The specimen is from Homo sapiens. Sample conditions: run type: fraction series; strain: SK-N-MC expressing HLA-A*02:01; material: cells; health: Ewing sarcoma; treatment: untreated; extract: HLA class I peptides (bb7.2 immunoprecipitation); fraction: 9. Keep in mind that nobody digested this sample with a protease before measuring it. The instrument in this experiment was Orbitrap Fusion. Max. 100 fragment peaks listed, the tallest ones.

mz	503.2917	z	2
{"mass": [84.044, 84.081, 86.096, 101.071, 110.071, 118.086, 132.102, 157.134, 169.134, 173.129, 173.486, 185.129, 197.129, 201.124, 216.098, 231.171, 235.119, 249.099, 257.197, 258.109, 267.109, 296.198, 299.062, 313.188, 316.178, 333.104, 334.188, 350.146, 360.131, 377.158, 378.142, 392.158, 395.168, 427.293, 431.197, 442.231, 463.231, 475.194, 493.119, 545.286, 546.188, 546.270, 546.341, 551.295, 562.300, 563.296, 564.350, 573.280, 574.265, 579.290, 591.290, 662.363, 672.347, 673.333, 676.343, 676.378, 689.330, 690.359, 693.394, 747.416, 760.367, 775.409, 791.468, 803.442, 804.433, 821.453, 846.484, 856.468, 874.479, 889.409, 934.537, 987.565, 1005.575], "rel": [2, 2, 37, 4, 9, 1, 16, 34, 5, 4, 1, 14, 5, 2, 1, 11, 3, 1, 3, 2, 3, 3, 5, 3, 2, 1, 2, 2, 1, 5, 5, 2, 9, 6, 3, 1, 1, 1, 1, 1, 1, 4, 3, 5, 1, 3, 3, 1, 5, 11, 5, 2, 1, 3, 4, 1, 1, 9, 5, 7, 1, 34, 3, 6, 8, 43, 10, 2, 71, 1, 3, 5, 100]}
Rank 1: AIQEHPVVL
Certainty: 0.99
Monoisotopic mass: 1004.5655 Da
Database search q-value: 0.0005
Organism: Homo sapiens
Neutral mass: 1004.569 Da
Interpreted peaks:
* 1005.575 = p
* 874.479 = b8
* 821.453 = y7
* 86.096 = immonium L/I
* 157.134 = a2
* 775.409 = b7
* 132.102 = y1
* 185.129 = b2
* 579.290 = b5
* 231.171 = y2
* 846.484 = a8
* 110.071 = immonium H
* 395.168 = int(QEH)
* 804.433 = y7-NH3
* 747.416 = a7
* 803.442 = y7-H2O
* 427.293 = y4
* 693.394 = y6
* 197.129 = int(PV)
* 551.295 = a5
* 377.158 = int(QEH-H2O)
* 169.134 = int(PV-CO)
* 101.071 = immonium Q
* 676.343 = b6
* 934.537 = y8
* 235.119 = int(HP)
* 313.188 = b3
* 267.109 = int(EH)
* 296.198 = int(PVV)
* 564.350 = y5
* 856.468 = b8-H2O
* 84.044 = immonium E-H2O
* 334.188 = int(HPV)
* 258.109 = int(QE)
* 249.099 = int(EH-H2O)
* 463.231 = int(EHPV)
* 442.231 = b4